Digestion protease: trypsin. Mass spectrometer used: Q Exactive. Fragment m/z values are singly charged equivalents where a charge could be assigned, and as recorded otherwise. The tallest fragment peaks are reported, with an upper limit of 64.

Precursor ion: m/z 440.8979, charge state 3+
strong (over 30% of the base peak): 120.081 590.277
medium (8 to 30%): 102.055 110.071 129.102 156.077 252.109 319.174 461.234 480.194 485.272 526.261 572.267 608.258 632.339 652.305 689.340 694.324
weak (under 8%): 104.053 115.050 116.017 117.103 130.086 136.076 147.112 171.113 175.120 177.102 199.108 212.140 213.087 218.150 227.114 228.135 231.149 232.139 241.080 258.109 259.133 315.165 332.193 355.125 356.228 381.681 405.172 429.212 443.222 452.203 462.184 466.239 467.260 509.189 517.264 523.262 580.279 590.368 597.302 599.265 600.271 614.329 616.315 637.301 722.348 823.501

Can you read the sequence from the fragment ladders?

Charge 3+ and m/z 440.8979 put the neutral mass of the precursor at 1319.672 Da.

y series, reading in from the C-terminus, initial value water plus a proton (19.018):
y1 147.112: +128.094 = K
y2 218.150: +71.038 = A
y3 332.193: +114.043 = N
y4 461.234: +129.041 = E
y5 590.277: +129.043 = E
y6 689.340: +99.063 = V
The gap from the last y ion to the whole peptide (MH+) is 631.34, which corresponds to a stretch of undetermined residues

Beginning at a proton (1.007), read the b ions from the N-terminus:
b 356.228: +355.221 = a stretch of undetermined residues
b 485.272: +129.044 = E
b 632.339: +147.067 = F

Result: [355.221]EFVEENAK, incomplete where a mass is shown.

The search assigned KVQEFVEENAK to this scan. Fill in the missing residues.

355.221: KVQ, 355.222 by calculation
The peptide's calculated mass is 1319.672 Da.

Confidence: 99%
Fragment assignments: 102.055: immonium E; 120.081: immonium F; 129.102: y1-H2O; 130.086: y1-NH3; 147.112: y1; 218.150: y2; 228.135: internal VQ; 258.109: internal QE; 315.165: y3-NH3; 332.193: y3; 356.228: b3; 443.222: y4-H2O; 461.234: y4; 467.260: b4-H2O; 485.272: b4; 572.267: y5-H2O; 590.277: y5; 614.329: b5-H2O; 632.339: b5; 689.340: y6